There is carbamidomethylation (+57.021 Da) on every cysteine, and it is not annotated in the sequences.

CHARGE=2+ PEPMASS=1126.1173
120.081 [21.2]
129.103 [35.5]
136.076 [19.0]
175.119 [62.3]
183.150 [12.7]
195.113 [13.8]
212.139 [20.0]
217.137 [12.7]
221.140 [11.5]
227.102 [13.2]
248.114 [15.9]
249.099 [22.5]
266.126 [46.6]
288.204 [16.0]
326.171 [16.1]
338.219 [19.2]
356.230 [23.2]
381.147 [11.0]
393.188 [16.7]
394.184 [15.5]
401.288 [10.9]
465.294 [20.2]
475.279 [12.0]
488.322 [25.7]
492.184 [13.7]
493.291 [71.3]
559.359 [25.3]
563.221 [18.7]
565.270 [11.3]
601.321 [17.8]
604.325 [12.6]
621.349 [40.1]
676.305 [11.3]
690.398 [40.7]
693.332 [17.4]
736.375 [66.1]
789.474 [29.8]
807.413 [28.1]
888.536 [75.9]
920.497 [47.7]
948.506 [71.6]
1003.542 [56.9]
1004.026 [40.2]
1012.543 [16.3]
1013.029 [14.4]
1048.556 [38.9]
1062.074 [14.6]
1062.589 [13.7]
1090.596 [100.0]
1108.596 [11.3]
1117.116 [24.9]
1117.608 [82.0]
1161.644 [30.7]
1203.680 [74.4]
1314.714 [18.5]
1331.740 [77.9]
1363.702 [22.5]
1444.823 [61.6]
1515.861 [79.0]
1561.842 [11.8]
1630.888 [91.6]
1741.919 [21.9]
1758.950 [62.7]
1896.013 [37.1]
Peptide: KVQHQDALQISDVVMASLLR
Confidence: confident, 99%
Modifications: none; Formula: C97H167N29O30S; Precursor error: +2.0 ppm; Share of listed intensity explained: 80%; Bond coverage: 18 of 19; Protein match: Importin subunit beta-1 (KPNB1, Q14974); Organism: Homo sapiens
Matched peaks: y1 (175.119), QH internal (266.126), y2 (288.204), b3-H2O (338.219), b3 (356.230), QHQ internal (394.184), y3 (401.288), a4 (465.294), b4-H2O (475.279), y4 (488.322), b4 (493.291), y5 (559.359), b5-NH3 (604.325), b5 (621.349), y6 (690.398), b6 (736.375), y7 (789.474), b7 (807.413), y8 (888.536), b8 (920.497), y17++ (948.506), y18-NH3++ (1004.026), y18++ (1012.543), b9 (1048.556), y19++ (1062.074), y10 (1090.596), p-H2O++ (1117.116), p-NH3++ (1117.608), b10 (1161.644), y11 (1203.680), y12-NH3 (1314.714), y12 (1331.740), b12 (1363.702), y13 (1444.823), y14 (1515.861), b14 (1561.842), y15 (1630.888), y16-NH3 (1741.919), y16 (1758.950), y17 (1896.013)

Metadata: The sample under study is from Homo sapiens. Sample details: strain: Panc-1; material: pancreatic ductal adenocarcinoma cells; treatment: pull-down with bait Flag-PAI-1; extract: anti-Flag immunoprecipitate. Cleavage enzyme: trypsin. Fragment spectra were generated by HCD and measured on Q Exactive Plus.